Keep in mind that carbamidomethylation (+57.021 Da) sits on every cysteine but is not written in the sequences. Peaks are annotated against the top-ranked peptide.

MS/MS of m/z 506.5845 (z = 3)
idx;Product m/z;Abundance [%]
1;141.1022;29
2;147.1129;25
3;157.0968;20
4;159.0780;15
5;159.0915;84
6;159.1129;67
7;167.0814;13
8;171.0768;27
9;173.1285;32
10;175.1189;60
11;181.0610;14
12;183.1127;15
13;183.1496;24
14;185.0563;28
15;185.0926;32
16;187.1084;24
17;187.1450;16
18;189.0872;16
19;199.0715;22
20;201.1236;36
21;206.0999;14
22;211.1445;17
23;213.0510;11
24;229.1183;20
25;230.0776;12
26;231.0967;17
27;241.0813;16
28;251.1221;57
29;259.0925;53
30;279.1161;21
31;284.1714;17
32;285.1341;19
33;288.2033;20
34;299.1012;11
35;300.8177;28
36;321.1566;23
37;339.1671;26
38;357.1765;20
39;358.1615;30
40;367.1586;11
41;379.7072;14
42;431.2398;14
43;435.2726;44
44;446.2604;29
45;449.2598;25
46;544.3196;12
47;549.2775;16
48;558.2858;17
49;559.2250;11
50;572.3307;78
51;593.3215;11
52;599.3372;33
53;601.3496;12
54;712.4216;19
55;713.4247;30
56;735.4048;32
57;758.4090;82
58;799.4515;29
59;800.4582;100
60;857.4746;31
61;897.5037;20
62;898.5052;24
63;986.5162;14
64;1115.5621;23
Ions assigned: 175.12 (y1+), 288.20 (y2+), 435.27 (y3+), 572.33 (y4+), 758.41 (y5+), 379.71 (y5++), 857.47 (y6+), 986.52 (y7+), 1115.56 (y8+), 558.29 (y8++), 549.28 (y8-H2O++), 199.07 (b2-H2O+), 189.09 (a2+), 358.16 (int(VEE)), 159.09 (imm W)
ID: ESSVEEVWHFLR
ID confidence: firm
Lower-ranked matches: none found
PTMs: none | Chemical formula: C69H100N18O21 | Calculated monoisotopic mass: 1516.7310 Da | Precursor error: +0.4 ppm | Intensity explained: 31% | Source protein: inorganic diphosphatase (Ppa2, D4A830) | Position in protein: 317-328 | Measured neutral mass: 1516.732 Da

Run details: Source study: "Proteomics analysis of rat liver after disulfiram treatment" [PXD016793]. The sample comes from Rattus norvegicus. Conditions of this sample: strain: Sprague-Dawley; material: liver; treatment: disulfiram; dose: 100 mg/kg body weight; medium: standard diet; time: 12 weeks. The protein sample was treated with trypsin for digestion. Precursors were fragmented using HCD; instrument: Q Exactive.